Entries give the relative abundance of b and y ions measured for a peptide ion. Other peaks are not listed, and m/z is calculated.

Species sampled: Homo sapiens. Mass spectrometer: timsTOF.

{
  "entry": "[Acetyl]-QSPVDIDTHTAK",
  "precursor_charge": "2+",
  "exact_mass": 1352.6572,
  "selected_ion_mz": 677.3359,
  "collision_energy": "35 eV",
  "peak_list": [[258.108,32,"b(2)+"],[319.198,73,"y(3)+"],[355.161,66,"b(3)+"],[456.257,100,"y(4)+"],[569.257,45,"b(5)+"],[672.331,97,"y(6)+"],[785.415,73,"y(7)+"],[797.368,39,"b(7)+"],[900.442,51,"y(8)+"],[999.511,29,"y(9)+"],[1035.474,58,"b(9)+"],[1096.563,38,"y(10)+"],[1136.522,89,"b(10)+"],[1183.595,54,"y(11)+"]]
}

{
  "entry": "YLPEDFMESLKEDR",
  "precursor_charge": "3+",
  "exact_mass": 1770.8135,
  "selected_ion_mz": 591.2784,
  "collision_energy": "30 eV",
  "peak_list": [[277.155,46,"b(2)+"],[374.203,41,"y(6)++"],[419.188,31,"y(3)+"],[504.245,96,"y(8)++"],[547.283,17,"y(4)+"],[577.779,100,"y(9)++"],[618.277,37,"b(5)+"],[635.293,74,"y(10)++"],[699.814,66,"y(11)++"],[747.400,51,"y(6)+"],[748.340,50,"y(12)++"],[876.442,53,"y(7)+"],[1007.483,28,"y(8)+"],[1154.551,20,"y(9)+"],[1269.578,33,"y(10)+"],[1398.621,39,"y(11)+"]]
}

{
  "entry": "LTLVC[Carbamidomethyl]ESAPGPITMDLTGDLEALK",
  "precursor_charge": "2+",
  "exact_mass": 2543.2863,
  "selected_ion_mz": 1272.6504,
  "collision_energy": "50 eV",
  "peak_list": [[260.197,34,"y(2)+"],[331.234,46,"y(3)+"],[427.292,68,"b(4)+"],[460.277,86,"y(4)+"],[573.361,31,"y(5)+"],[688.388,41,"y(6)+"],[716.365,56,"b(6)+"],[745.409,50,"y(7)+"],[803.397,39,"b(7)+"],[846.457,41,"y(8)+"],[874.434,61,"b(8)+"],[1028.508,94,"b(10)+"],[1074.568,26,"y(10)+"],[1205.608,78,"y(11)+"],[1238.645,25,"b(12)+"],[1306.656,37,"y(12)+"],[1339.693,76,"b(13)+"],[1670.867,100,"y(16)+"],[1698.844,39,"b(16)+"]]
}

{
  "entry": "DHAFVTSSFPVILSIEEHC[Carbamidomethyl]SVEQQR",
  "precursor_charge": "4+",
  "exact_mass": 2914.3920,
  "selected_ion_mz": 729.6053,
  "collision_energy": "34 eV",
  "peak_list": [[336.161,68,"b(6)++"],[431.236,87,"y(3)+"],[471.199,25,"b(4)+"],[560.279,23,"y(4)+"],[570.267,73,"b(5)+"],[651.281,31,"y(10)++"],[659.347,40,"y(5)+"],[671.315,38,"b(6)+"],[707.823,35,"y(11)++"],[746.379,37,"y(6)+"],[751.339,70,"y(12)++"],[758.347,28,"b(7)+"],[807.881,97,"y(13)++"],[845.379,24,"b(8)+"],[864.423,25,"y(14)++"],[906.410,19,"y(7)+"],[913.957,45,"y(15)++"],[962.483,100,"y(16)++"],[992.447,25,"b(9)+"],[1188.568,24,"b(11)+"],[1301.554,16,"y(10)+"],[1301.652,17,"b(12)+"]]
}

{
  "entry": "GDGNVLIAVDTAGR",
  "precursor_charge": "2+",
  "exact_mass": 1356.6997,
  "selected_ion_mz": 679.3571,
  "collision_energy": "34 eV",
  "peak_list": [[303.178,11,"y(3)+"],[344.120,16,"b(4)+"],[404.225,10,"y(4)+"],[443.188,14,"b(5)+"],[519.252,39,"y(5)+"],[556.273,14,"b(6)+"],[618.321,40,"y(6)+"],[669.357,22,"b(7)+"],[689.358,69,"y(7)+"],[740.394,7,"b(8)+"],[802.442,100,"y(8)+"],[839.462,7,"b(9)+"],[915.526,31,"y(9)+"],[954.489,9,"b(10)+"],[1014.594,12,"y(10)+"],[1128.637,5,"y(11)+"],[1185.659,7,"y(12)+"]]
}

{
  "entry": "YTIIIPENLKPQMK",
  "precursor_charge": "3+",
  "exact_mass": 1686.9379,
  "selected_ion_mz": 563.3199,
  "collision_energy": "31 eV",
  "peak_list": [[265.118,27,"b(2)+"],[278.153,27,"y(2)+"],[378.202,28,"b(3)+"],[406.212,35,"y(3)+"],[429.747,23,"y(7)++"],[491.286,19,"b(4)+"],[494.268,22,"y(8)++"],[503.265,23,"y(4)+"],[542.795,100,"y(9)++"],[599.337,38,"y(10)++"],[604.370,34,"b(5)+"],[631.360,20,"y(5)+"],[655.879,59,"y(11)++"],[712.421,30,"y(12)++"],[744.444,17,"y(6)+"],[762.945,27,"y(13)++"],[830.466,15,"b(7)+"],[858.487,24,"y(7)+"],[987.529,7,"y(8)+"],[1084.582,58,"y(9)+"],[1197.666,19,"y(10)+"]]
}

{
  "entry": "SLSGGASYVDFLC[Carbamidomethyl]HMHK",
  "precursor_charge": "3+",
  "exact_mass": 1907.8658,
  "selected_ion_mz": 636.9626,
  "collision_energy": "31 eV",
  "peak_list": [[284.172,26,"y(2)+"],[288.155,24,"b(3)+"],[345.177,28,"b(4)+"],[413.197,45,"y(6)++"],[415.212,10,"y(3)+"],[473.235,26,"b(6)+"],[544.244,43,"y(8)++"],[552.271,10,"y(4)+"],[560.267,27,"b(7)+"],[593.778,36,"y(9)++"],[712.302,17,"y(5)+"],[718.826,33,"y(11)++"],[723.331,20,"b(8)+"],[754.345,28,"y(12)++"],[782.855,33,"y(13)++"],[811.366,45,"y(14)++"],[813.358,36,"b(15)++"],[825.386,25,"y(6)+"],[854.882,100,"y(15)++"],[911.424,29,"y(16)++"],[972.454,21,"y(7)+"],[1087.481,31,"y(8)+"],[1186.550,13,"y(9)+"],[1436.645,14,"y(11)+"],[1507.682,8,"y(12)+"]]
}